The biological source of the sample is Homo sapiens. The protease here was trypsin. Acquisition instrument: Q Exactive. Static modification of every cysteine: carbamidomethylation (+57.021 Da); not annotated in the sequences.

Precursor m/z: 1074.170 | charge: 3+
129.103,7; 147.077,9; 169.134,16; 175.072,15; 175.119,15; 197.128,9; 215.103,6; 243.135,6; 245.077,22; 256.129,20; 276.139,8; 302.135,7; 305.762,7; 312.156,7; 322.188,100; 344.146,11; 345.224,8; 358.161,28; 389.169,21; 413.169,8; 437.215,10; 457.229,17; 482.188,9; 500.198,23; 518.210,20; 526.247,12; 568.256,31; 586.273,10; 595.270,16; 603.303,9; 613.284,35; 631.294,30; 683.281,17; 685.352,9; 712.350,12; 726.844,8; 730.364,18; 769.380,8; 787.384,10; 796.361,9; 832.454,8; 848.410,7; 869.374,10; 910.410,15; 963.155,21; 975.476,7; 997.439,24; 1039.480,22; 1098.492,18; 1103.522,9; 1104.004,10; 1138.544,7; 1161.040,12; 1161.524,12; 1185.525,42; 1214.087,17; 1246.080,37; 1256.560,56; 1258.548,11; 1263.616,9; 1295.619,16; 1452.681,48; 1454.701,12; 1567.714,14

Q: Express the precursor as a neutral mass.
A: 3219.488 Da, obtained as 3 × (m/z − 1.00728).

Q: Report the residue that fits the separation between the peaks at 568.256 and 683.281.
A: The spacing of 115.025 matches aspartate (D), whose residue mass is 115.027.

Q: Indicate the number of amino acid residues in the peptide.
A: Number of residues: 29.

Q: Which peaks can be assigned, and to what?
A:
y2: 322.19
y11: 1256.56
y13: 1452.68
y10: 1185.53
y22²⁺: 1246.08
b6-H2O: 613.28
y4: 568.26
b6: 631.29
int. DEL: 358.16
y8: 997.44
b5-H2O: 500.20
int. DE: 245.08
b4: 389.17
b3-H2O: 256.13
b5: 518.21
b7: 730.36
y9: 1098.49
y22-CH4SO²⁺: 1214.09
int. VDEL: 457.23
y5: 683.28
y23²⁺: 1295.62
int. PV-CO: 169.13
y7: 910.41
y1: 175.12
b2: 175.07
y14: 1567.71
b7-H2O: 712.35
int. VDE: 344.15
y3: 437.22
b8: 787.38
a2: 147.08
int. PV: 197.13
y19²⁺: 1103.52
y6: 796.36
a6: 603.30
y23-CH4SO²⁺: 1263.62
b8-H2O: 769.38
int. M(+15.99)K: 276.14
y13²⁺: 726.84
int. DPV: 312.16
int. SVD: 302.14
y15²⁺: 848.41
int. VD: 215.10
int. EL: 243.14

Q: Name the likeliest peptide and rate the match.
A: SSVDELVGIDYSLM(+15.99)KDPVASTSNLDMDFR [very strong]

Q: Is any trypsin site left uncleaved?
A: n = 1; after K15.

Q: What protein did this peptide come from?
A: Phospholipid transfer protein (PLTP, P55058), residues 207 to 235.

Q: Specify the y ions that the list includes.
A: y1, y2, y3, y4, y5, y6, y7, y8, y9, y10, y11, y13, y14, y15, y19, y22 and y23.